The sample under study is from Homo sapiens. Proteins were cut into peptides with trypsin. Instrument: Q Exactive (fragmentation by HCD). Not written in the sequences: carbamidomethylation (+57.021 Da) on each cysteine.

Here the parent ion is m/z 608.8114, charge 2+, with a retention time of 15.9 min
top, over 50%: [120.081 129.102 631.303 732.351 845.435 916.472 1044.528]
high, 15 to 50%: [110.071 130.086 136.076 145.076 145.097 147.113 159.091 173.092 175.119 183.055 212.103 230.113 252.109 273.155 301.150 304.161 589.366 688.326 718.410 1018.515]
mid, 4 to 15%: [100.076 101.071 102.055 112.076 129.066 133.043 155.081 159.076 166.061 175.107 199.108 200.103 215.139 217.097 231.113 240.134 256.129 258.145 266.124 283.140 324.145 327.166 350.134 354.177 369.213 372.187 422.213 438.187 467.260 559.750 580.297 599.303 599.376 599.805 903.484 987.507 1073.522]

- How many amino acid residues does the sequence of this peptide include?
  12 residues.

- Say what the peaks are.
  101.071 [internal-GA-CO]; 102.055 [immonium E]; 129.066 [internal-GA]; 145.097 [a2]; 155.081 [b2-H2O]; 159.076 [internal-TG]; 173.092 [b2]; 175.119 [y1]; 199.108 [internal-TP]; 200.103 [internal-GAA]; 212.103 [b3-H2O]; 215.139 [internal-LT]; 230.113 [b3]; 273.155 [a4]; 283.140 [b4-H2O]; 301.150 [b4]; 304.161 [y2]; 354.177 [b5-H2O]; 372.187 [b5]; 467.260 [b6-H2O]; 599.805 [prec-H2O^2]; 631.303 [y5]; 732.351 [y6]; 845.435 [y7]; 916.472 [y8]; 987.507 [y9]; 1044.528 [y10]

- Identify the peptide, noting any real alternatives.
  {"ATGAALTPTEER": "very high, 99%"}

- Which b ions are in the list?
  b2, b3, b4 and b5.

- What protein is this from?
  Unconventional myosin-IXb (MYO9B, Q13459), residues 1340 to 1351.